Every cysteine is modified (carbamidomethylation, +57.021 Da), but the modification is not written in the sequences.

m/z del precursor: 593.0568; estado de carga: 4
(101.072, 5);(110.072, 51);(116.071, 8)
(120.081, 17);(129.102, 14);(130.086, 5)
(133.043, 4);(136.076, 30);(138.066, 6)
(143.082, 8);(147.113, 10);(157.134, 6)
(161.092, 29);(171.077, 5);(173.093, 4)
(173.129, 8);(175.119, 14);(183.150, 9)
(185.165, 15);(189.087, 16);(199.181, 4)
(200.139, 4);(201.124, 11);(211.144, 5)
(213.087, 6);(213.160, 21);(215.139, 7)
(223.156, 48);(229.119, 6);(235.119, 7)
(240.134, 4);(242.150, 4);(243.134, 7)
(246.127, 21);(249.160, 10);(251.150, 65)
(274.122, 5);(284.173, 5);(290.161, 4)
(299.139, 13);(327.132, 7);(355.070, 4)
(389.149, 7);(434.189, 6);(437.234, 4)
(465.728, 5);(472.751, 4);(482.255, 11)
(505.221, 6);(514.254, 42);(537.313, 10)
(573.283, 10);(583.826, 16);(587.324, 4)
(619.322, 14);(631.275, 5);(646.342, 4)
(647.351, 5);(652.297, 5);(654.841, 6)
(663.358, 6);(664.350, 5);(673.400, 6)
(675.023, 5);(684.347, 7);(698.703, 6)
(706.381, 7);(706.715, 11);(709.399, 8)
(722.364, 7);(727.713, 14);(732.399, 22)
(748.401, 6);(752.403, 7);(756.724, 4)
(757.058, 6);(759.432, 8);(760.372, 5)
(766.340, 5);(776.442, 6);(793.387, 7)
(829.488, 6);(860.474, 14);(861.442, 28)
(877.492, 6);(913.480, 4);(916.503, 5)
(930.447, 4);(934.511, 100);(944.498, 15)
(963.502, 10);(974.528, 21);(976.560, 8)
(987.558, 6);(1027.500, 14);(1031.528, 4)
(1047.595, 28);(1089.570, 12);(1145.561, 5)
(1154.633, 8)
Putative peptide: TSSASRPNFLAPLPHEM[Oxidation]TQLR
Assignment confidence: high
Mods: oxidation on M17
Chemical formula: C102H165N31O32S
Monoisotopic mass: 2368.1958 Da
Error: +1.0 ppm
Explained intensity: 27%
Cleavages seen: 12 of 20
Precursor neutral mass: 2368.198 Da
Fragment assignments:
  101.072 Q immonium
  110.072 H immonium
  120.081 F immonium
  161.092 a2+
  171.077 b2-H2O+
  175.119 y1+
  189.087 b2+
  434.189 b5+
  465.728 y7++
  482.255 y8-CH4SO++
  514.254 y8++
  587.324 y10-CH4SO++
  619.322 y10++
  646.342 y5-H2O+
  654.841 y11++
  664.350 y5+
  675.023 y17+++
  698.703 y18+++
  727.713 y19+++
  756.724 y20+++
  757.058 y20+++ 13C
  793.387 y6+
  930.447 y7+
  963.502 y8-CH4SO+
  1027.500 y8+
Likely interfering peptide: HLGTLNFGGIR/2 at m/z 592.83, with b2+ 251.150, y6+ 663.358, y7+ 776.442, y8+ 877.492, y9+ 934.511, y10+ 1047.595

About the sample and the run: The sample derives from Mus musculus. Conditions of this sample: strain: T. gondii ME49 expressing GFP and luciferase; material: bone marrow-derived dendritic cells; treatment: Toxoplasma gondii infection; time: 2 h post-infection. The digesting enzyme was trypsin. Mass spectrometer: Q Exactive HF. Fragmentation method: HCD.